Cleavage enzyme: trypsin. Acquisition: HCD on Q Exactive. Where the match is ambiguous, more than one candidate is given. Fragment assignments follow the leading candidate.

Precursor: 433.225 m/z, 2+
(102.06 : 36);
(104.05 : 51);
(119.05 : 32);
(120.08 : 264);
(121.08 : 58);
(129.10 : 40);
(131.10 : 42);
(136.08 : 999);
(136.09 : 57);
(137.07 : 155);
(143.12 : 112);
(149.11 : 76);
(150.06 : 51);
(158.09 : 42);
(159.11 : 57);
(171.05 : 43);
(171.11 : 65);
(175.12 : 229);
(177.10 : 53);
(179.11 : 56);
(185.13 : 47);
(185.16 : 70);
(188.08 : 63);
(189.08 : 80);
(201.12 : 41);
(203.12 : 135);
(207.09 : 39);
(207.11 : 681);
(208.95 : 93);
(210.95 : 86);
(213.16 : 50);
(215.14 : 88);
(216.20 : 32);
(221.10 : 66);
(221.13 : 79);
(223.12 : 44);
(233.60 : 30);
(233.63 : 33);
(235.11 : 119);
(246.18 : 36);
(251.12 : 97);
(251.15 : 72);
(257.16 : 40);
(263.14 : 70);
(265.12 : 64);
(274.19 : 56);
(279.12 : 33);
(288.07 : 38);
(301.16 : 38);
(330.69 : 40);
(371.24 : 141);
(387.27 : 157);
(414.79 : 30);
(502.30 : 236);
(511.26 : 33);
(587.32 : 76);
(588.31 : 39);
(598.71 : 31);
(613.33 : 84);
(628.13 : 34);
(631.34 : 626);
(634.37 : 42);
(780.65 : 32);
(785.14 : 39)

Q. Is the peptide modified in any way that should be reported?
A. None to report.

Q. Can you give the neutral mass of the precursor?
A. M = (m/z − 1.00728) × 2 = 864.435 Da.

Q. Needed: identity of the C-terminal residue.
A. Arginine [R].

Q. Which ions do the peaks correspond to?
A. 175.12 (y(1) +R) | 274.19 (y(2) +V) | 387.27 (y(3) +L) | 502.30 (y(4) +D) | 631.34 (y(5) +E) | 235.11 (b(2) +AY) | 158.09 (y(1)-NH3) | 257.16 (y(2)-NH3) | 613.33 (y(5)-H2O) | 207.11 (a(2)) | 185.16 (int. LV-CO) | 213.16 (int. LV) | 102.06 (E immonium) | 136.08 (Y immonium)

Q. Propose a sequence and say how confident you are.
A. AYEDLVR - almost certain

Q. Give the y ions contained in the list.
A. y1, y2, y3, y4 and y5.

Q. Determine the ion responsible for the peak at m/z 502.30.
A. m/z 502.30 is identified as y(4), representing the last 4 residues (DLVR), charge 1+.